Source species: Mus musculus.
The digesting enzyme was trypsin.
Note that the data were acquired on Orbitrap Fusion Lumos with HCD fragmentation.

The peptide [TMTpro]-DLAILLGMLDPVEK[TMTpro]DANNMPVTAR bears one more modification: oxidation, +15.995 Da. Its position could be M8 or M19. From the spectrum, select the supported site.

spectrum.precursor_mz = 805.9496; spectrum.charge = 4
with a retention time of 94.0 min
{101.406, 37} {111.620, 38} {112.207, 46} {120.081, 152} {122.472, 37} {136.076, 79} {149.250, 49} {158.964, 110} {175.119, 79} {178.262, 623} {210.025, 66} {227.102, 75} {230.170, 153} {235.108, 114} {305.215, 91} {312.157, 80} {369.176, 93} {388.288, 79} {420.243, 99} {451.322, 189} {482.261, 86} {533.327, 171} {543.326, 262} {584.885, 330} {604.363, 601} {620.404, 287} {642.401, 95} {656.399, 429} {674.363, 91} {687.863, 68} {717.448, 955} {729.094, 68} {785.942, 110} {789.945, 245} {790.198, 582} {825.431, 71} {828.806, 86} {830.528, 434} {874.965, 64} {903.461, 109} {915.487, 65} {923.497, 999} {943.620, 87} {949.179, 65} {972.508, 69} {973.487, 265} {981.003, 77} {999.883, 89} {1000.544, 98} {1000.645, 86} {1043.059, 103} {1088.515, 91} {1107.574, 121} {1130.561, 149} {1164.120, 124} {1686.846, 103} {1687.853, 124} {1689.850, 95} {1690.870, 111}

It sits on M8: [TMTpro]-DLAILLGM[Oxidation]LDPVEK[TMTpro]DANNMPVTAR. Putting the modification on M8 matches y6 at 674.363, y14^2 at 923.497 and y9 at 973.487; putting it on M19 does not.

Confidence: secure
Marked peaks: 175.119 is y1, 305.215 is intact tag, 312.157 is internal-DPV, 420.243 is b1, 533.327 is b2, 543.326 is y5, 604.363 is b3, 674.363 is y6, 717.448 is b4, 789.945 is precursor-CH4SO^4, 790.198 is precursor-CH4SO^4 13C, 825.431 is y12^2, 830.528 is b5, 874.965 is y13^2, 923.497 is y14^2, 943.620 is b6, 972.508 is y15-NH3^2, 973.487 is y9, 981.003 is y15^2, 1000.645 is b7, 1088.515 is y10, 1130.561 is y18-H2O^2